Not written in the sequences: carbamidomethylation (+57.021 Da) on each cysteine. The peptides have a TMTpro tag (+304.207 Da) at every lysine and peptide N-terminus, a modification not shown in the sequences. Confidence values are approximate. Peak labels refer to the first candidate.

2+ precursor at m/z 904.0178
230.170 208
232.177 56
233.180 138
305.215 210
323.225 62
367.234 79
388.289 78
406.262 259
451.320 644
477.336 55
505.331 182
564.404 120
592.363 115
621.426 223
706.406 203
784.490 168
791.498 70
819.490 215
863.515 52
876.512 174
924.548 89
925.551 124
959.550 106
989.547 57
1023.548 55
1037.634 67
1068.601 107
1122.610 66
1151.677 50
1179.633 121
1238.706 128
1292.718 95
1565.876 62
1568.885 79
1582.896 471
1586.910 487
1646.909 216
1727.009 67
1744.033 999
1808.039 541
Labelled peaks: 305.215 = cleaved tag, 406.262 = b1, 451.320 = y1, 477.336 = a2, 505.331 = b2, 564.404 = y2, 592.363 = b3, 621.426 = y3, 706.406 = b4, 784.490 = y4, 791.498 = a5, 819.490 = b5, 876.512 = b6, 924.548 = y6-CH4SO, 959.550 = b7-CH4SO, 1023.548 = b7, 1037.634 = y7-CH4SO, 1122.610 = b8-CH4SO, 1151.677 = y8-CH4SO, 1179.633 = b9-CH4SO, 1238.706 = y9-CH4SO, 1292.718 = b10-CH4SO
Putative IDs:
1) TVSNLGM[+15.9949]YGIK (prob. 99%)
Modifications: oxidation on M7; Error: +0.2 ppm; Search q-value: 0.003; Organism: Python bivittatus; Measured neutral mass: 1806.021 Da; Cleavage: one end was not made by the enzyme

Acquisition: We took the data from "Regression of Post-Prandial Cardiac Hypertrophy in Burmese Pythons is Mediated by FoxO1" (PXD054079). The analysed material came from Python bivittatus. Sample conditions: material: heart ventricle tissue; mixed: pooled feeding timepoints (TMT multiplex). Enzymatic digestion was performed using trypsin. Measurements were performed with Q Exactive HF-X as the instrument. Fragment m/z values are singly charged equivalents where a charge could be assigned, and as recorded otherwise.